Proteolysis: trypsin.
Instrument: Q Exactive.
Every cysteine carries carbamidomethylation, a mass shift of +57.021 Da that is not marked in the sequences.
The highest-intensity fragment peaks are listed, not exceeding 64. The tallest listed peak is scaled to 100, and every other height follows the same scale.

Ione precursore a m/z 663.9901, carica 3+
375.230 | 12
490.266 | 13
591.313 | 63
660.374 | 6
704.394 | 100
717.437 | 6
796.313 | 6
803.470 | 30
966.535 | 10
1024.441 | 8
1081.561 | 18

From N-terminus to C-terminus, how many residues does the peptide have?
16 amino acid residues.

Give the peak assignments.
490.27: y4, 591.31: y5 +T, 704.39: y6 +I, 803.47: y7 +V, 966.54: y8 +Y, 1081.56: y9 +D, 796.31: b6, 1024.44: b8 +ID

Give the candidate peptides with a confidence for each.
ENFFEEIDYVITDTVR [secure, 99%]

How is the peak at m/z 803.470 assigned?
What appears at m/z 803.470 is y7, namely the last 7 residues (VITDTVR), charge 1+.

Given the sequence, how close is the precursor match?
That is an error of +5.9 ppm, since the calculated m/z is 663.9862.

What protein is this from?
Protein RETICULATA-RELATED 6, chloroplastic (RER6, Q8RWG3), residues 512 to 527 (not unique: other genes encoding it, 2).

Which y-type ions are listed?
y4, y5, y6, y7, y8 and y9.